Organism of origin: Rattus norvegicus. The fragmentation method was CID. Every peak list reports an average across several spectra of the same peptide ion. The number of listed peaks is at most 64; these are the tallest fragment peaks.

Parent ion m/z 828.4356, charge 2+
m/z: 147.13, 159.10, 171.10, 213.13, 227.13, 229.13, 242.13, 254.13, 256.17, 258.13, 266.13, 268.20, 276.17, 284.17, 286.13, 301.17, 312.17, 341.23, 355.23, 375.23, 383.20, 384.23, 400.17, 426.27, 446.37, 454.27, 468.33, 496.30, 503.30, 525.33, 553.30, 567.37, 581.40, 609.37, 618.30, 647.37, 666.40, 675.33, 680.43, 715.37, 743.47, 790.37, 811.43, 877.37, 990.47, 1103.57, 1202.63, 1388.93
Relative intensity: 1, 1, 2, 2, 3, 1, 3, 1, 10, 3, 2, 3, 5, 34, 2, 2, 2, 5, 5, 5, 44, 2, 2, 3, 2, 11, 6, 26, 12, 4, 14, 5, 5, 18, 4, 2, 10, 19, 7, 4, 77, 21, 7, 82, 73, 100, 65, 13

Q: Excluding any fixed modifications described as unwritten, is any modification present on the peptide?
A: No reportable modification.

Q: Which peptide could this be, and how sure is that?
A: AVPWVILSDGDGAVEK
Confidence: 0.99

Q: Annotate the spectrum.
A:
- y11, 1103.57
- y9, 877.37
- y10, 990.47
- y12, 1202.63
- int PWVI, 496.30
- y8, 790.37
- y7, 675.33
- b5, 553.30
- y5, 503.30
- b6, 666.40
- y3, 375.23
- y6, 618.30

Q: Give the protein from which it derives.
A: Soluble calcium-activated nucleotidase 1 (Cant1, Q8K4Y7), residues 197 to 212.

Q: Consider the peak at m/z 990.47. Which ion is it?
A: The peak at m/z 990.47 is the ion y10, which here means the last 10 residues (LSDGDGAVEK), charge 1+.

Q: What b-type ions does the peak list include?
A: b5 and b6.